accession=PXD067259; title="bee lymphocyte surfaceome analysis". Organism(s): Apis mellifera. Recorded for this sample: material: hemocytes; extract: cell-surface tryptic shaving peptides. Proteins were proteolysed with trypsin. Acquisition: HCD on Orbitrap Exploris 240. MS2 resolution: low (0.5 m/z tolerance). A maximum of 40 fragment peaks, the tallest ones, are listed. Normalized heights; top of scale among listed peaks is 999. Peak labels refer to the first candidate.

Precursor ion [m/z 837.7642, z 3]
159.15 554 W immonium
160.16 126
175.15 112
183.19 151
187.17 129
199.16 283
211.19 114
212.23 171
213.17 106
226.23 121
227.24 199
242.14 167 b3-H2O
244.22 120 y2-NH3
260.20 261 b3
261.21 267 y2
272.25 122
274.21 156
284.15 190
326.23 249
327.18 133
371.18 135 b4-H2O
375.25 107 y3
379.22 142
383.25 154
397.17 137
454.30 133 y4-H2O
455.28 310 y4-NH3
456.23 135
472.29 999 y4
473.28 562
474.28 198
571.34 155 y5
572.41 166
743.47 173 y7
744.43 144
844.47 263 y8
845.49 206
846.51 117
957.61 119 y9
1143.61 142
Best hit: DGSEPLPEGLFWLLITGDVPNNK
Confidence: good
Calculated mass: 2510.2693 Da
Error: +0.6 ppm
Bonds covered: 8 of 22
Protein: Citrate synthase (410059, A0A7M7R5Z7)
Neutral mass: 2510.271 Da
Order not fixed by the main ion series: D1-S3, E4-L14, G17-D18, N22-K23